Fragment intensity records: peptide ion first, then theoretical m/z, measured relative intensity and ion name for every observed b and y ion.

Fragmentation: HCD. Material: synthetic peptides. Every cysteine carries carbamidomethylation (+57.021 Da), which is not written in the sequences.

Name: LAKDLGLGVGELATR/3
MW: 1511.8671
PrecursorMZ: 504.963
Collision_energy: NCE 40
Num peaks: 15
175.119 45 y1
185.128 13 b2
276.167 10 y2
295.169 2 y5²⁺
313.223 3 b3
347.204 31 y3
356.224 2 b7²⁺
428.250 9 b4
460.288 48 y4
589.330 18 y5
598.356 15 b6
646.352 100 y6
745.420 7 y7
768.461 15 b8
802.442 13 y8

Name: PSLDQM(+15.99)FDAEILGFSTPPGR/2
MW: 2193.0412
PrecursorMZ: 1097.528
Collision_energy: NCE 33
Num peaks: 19
175.119 10 y1
185.092 22 b2
298.176 11 b3
329.193 15 y3
413.203 38 b4
426.246 100 y4
527.294 18 y5
541.262 15 b5
614.326 34 y6
761.394 12 y7
818.416 39 y8
835.365 8 b7
931.500 36 y9
1044.584 13 y10
1150.472 9 b10
1173.626 12 y11
1244.663 20 y12
1359.690 18 y13
1506.759 17 y14

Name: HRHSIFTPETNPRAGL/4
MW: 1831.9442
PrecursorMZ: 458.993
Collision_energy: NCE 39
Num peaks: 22
132.102 25 y1
189.123 6 y2
211.119 1 b5³⁺
257.161 10 y5²⁺
259.633 21 b4²⁺
260.160 1 y3
294.167 10 b2
316.175 28 b5²⁺
389.709 29 b6²⁺
416.262 9 y4
431.226 48 b3
440.233 27 b7²⁺
488.759 5 b8²⁺
513.314 100 y5
518.258 11 b4
553.281 2 b9²⁺
627.357 14 y6
631.342 17 b5
728.405 12 y7
770.399 2 y14²⁺
778.411 9 b6
879.458 7 b7

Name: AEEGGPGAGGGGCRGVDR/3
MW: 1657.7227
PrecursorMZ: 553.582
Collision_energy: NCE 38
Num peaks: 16
175.119 45 y1
201.087 46 b2
290.146 2 y2
330.130 3 b3
410.198 1 y7²⁺
438.709 4 y8²⁺
446.236 8 y4
467.220 7 y9²⁺
495.730 53 y10²⁺
531.249 24 y11²⁺
559.760 50 y12²⁺
608.286 75 y13²⁺
636.797 40 y14²⁺
665.307 100 y15²⁺
729.829 73 y16²⁺
794.350 2 y17²⁺

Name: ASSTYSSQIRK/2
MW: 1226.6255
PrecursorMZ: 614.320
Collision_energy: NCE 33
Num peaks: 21
147.113 3 y1
159.076 16 b2
246.108 1 b3
303.214 8 y2
316.198 1 y5²⁺
347.156 3 b4
359.714 4 y6²⁺
416.298 6 y3
441.246 15 y7²⁺
491.769 15 y8²⁺
510.219 1 b5
535.285 25 y9²⁺
544.357 9 y4
578.801 20 y10²⁺
631.389 34 y5
718.421 100 y6
881.484 73 y7
982.532 27 y8
1069.564 28 y9
1081.527 1 b10
1156.596 3 y10

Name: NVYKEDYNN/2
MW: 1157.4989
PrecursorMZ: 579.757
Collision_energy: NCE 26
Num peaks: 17
133.061 28 y1
214.119 37 b2
247.104 11 y2
377.182 5 b3
410.167 2 y3
456.709 1 b7²⁺
513.730 2 b8²⁺
522.735 1 y8²⁺
525.194 1 y4
634.320 2 b5
654.237 2 y5
749.346 8 b6
782.332 13 y6
912.410 13 b7
945.395 100 y7
1026.453 12 b8
1044.463 2 y8

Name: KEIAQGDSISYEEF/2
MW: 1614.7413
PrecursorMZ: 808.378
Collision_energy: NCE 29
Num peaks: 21
166.086 100 y1
258.145 10 b2
295.129 36 y2
371.229 30 b3
424.171 21 y3
442.266 27 b4
515.264 17 b10²⁺
570.325 35 b5
587.235 10 y4
596.796 7 b11²⁺
627.346 7 b6
661.317 21 b12²⁺
674.267 5 y5
725.838 7 b13²⁺
742.373 27 b7
829.405 25 b8
942.489 89 b9
1029.521 75 b10
1192.584 43 b11
1321.627 36 b12
1450.670 5 b13

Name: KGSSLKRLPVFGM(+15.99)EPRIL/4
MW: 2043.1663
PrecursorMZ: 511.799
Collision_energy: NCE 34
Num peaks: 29
132.102 16 y1
186.124 3 b2
245.186 2 y2
249.674 8 y4²⁺
273.156 1 b3
323.206 2 b9³⁺
360.188 1 b4
387.713 1 y6²⁺
401.287 5 y3
424.259 2 b12³⁺
435.780 4 b8²⁺
473.271 2 b13³⁺
473.272 2 b5
484.306 4 b9²⁺
489.758 1 y8²⁺
498.340 100 y4
533.840 21 b10²⁺
591.347 2 y15³⁺
600.670 6 b16³⁺
607.374 8 b11²⁺
627.382 29 y5
635.885 38 b12²⁺
638.365 2 b17³⁺
639.364 2 y17³⁺
709.403 7 b13²⁺
757.468 1 b7
774.418 7 y6
831.439 11 y7
978.508 2 y8

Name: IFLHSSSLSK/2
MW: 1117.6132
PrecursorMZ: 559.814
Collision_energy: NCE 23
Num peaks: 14
147.113 26 y1
234.145 10 y2
261.160 60 b2
373.196 27 y7²⁺
374.244 9 b3
429.738 100 y8²⁺
503.272 69 y9²⁺
511.303 10 b4
521.293 10 y5
598.335 7 b5
608.325 42 y6
745.384 80 y7
858.468 72 y8
972.515 8 b9

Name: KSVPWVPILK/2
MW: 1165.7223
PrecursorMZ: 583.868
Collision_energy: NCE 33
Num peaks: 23
147.113 14 y1
216.134 8 b2
260.197 22 y2
315.203 23 b3
349.205 1 b6²⁺
373.281 2 y3
378.244 1 y6²⁺
397.732 3 b7²⁺
412.255 1 b4
426.771 21 y7²⁺
454.274 1 b8²⁺
470.334 100 y4
476.305 3 y8²⁺
569.402 12 y5
598.335 3 b5
697.403 16 b6
755.481 7 y6
794.456 1 b7
852.534 78 y7
907.540 8 b8
951.603 8 y8
1020.624 4 b9
1038.635 11 y9

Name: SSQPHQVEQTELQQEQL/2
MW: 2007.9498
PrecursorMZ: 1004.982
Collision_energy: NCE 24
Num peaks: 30
132.102 4 y1
260.160 48 y2
389.203 22 y3
517.262 45 y4
537.242 8 b5
626.284 11 b11²⁺
645.320 34 y5
665.300 22 b6
682.826 10 b12²⁺
746.855 22 b13²⁺
758.404 18 y6
764.369 41 b7
810.884 41 b14²⁺
853.921 33 y14²⁺
875.406 96 b15²⁺
887.447 6 y7
893.411 30 b8
917.950 5 y15²⁺
939.435 62 b16²⁺
1021.470 38 b9
1116.553 8 y9
1122.517 26 b10
1245.596 7 y10
1251.560 60 b11
1344.664 3 y11
1364.644 100 b12
1492.703 85 b13
1620.761 35 b14
1706.834 7 y14
1749.804 26 b15